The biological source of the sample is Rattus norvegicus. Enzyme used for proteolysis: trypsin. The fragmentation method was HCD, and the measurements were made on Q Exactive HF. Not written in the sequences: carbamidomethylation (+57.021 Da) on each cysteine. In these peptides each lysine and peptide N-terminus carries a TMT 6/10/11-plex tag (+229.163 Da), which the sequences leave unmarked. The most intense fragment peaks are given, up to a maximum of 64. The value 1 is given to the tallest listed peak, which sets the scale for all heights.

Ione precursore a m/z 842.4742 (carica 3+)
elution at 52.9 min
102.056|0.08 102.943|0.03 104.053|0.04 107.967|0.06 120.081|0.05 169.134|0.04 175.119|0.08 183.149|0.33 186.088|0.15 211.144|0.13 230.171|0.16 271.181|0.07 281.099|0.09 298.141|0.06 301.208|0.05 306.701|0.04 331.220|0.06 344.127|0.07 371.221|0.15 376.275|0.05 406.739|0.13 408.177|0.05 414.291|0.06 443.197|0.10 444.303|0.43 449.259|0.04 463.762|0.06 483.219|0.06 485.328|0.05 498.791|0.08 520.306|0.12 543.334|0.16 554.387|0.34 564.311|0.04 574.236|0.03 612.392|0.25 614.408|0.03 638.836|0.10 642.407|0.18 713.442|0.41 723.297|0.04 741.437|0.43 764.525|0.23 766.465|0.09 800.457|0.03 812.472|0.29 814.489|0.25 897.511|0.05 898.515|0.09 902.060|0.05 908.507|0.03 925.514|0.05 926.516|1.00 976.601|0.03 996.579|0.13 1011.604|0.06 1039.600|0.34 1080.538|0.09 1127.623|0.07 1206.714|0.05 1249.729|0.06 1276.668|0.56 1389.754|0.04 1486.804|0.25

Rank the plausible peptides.
TIPAEANIPIPVKPDMVMM - 99%

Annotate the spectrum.
926.516 [b7], 1276.668 [y9], 444.303 [b2], 741.437 [b5], 713.442 [a5], 1039.600 [b8], 554.387 [internal-PVK], 183.149 [internal-IP-CO], 812.472 [b6], 1486.804 [y11], 612.392 [b4], 764.525 [internal-PIPVK], 230.171 [tag ion], 186.088 [internal-AN], 211.144 [internal-IP], 638.836 [y9 2+], 443.197 [internal-PDMV], 1080.538 [y7], 281.099 [y2], 766.465 [internal-PVKPD], 898.515 [a7], 102.056 [immonium E], 344.127 [internal-PDM], 1249.729 [b10], 483.219 [internal-PAEAN], 298.141 [internal-PAE], 1011.604 [a8], 331.220 [b1], 897.511 [internal-PVKPDM], 902.060 [b13 2+], 104.053 [immonium M], 1389.754 [y10], 908.507 [b7-H2O], 800.457 [y12 2+], 574.236 [internal-PDMVM]

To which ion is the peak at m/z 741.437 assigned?
m/z 741.437 is identified as b5, representing the first 5 residues (TIPAE), charge 1+.

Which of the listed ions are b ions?
b1, b2, b4, b5, b6, b7, b8, b10 and b13.